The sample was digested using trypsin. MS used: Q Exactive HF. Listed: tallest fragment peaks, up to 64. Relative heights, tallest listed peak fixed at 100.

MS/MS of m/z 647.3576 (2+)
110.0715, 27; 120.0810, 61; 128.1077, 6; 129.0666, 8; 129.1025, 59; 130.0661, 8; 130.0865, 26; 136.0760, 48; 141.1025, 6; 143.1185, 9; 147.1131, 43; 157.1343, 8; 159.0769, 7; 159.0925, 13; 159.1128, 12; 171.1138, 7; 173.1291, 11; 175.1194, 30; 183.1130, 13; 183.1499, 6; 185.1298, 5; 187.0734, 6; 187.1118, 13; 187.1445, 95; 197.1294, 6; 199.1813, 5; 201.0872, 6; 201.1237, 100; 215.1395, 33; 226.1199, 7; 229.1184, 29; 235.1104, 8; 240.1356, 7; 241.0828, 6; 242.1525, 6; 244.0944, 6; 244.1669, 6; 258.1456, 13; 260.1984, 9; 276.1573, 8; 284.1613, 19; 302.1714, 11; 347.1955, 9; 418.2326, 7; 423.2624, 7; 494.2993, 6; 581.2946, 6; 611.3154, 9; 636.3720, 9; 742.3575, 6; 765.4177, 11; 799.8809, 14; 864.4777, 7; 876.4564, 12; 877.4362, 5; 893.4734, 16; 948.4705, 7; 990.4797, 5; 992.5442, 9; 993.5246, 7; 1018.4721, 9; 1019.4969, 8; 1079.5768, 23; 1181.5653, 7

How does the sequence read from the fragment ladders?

Precursor record: m/z 647.3576 | charge 2+ | neutral mass 1292.701 Da.

y series | from C-terminus | start H2O + H+ (19.018):
y1 147.1131: +128.0953 = K
y2 260.1984: +113.0853 = L/I
y3 423.2624: +163.0640 = Y
y4 494.2993: +71.0369 = A
y6 636.3720: +142.0727 = perhaps A + A
y7 765.4177: +129.0457 = E
y8 893.4734: +128.0557 = Q
y9 992.5442: +99.0708 = V
y10 1079.5768: +87.0326 = S
Interval from the last y ion to the full peptide (MH+): 214.13 = maybe L/I + T; order not shown

From the N-terminus, the b series, with one proton (1.007) as its origin:
b2 215.1395: +214.1322 = maybe L/I + T; order not shown
b3 302.1714: +87.0319 = S

Combined: <214.1322>SVQE<142.0727>AYLK. These steps give only the mass of each gap. Each L may be isoleucine.

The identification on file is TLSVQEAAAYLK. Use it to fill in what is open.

214.1322 Da is TL, whose residues add up to 214.132.
142.0727 Da is AA, whose residues add up to 142.074.
Peptide mass: 1292.698 Da (calculated).

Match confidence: 99%
Fragment matches: y1+ 147.1131 | y2+ 260.1984 | y3+ 423.2624 | y4+ 494.2993 | y6+ 636.3720 | y7+ 765.4177 | y8+ 893.4734 | y9+ 992.5442 | y10+ 1079.5768 | b2+ 215.1395 | b3+ 302.1714 | y1-H2O+ 129.1025 | y1-NH3+ 130.0865 | y8-NH3+ 876.4564 | b2-H2O+ 197.1294 | b3-H2O+ 284.1613 | a2+ 187.1445 | imm Y 136.0760